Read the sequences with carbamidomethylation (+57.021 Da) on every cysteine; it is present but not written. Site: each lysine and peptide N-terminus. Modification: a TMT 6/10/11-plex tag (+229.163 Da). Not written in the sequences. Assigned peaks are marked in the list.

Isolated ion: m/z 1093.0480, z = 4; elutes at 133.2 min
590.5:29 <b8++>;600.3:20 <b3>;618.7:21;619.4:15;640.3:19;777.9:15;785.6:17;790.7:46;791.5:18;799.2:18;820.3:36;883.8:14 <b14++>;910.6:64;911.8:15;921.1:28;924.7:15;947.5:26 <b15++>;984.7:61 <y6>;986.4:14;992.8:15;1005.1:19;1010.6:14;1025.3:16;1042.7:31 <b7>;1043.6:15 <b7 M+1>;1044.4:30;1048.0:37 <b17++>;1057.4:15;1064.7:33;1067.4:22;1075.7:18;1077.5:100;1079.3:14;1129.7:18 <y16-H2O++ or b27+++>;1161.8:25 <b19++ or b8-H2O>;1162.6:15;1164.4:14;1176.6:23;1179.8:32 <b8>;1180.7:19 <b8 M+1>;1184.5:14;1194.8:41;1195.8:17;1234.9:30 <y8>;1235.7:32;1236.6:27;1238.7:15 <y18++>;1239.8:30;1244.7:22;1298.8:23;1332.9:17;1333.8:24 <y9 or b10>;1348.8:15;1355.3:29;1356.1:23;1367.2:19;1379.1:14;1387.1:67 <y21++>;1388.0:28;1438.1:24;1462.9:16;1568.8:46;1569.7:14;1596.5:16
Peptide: LQELEAEHGPYTPAQAEIDYQM[Oxidation]YLVHINTEYTK [90%]
Monoisotopic mass: 4368.1666 Da; Backbone bonds with an ion: 9 of 32; Taxon: Paratrimastix pyriformis; Order not shown by the fragments: L1-E3, L4-E7, G9-T12, P13-A14, A16-E17, I18-V25, H26-I27, N28-K33

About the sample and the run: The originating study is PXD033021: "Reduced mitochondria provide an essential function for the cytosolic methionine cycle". The sample is from Paratrimastix pyriformis. Conditions of this sample: material: cells; tmt channels: differential centrifugation subcellular fractions (LOPIT). The enzyme used for digestion was trypsin. Which instrument and fragmentation? Orbitrap Fusion and CID. Fragment masses are of low resolution, good to about 0.5 m/z.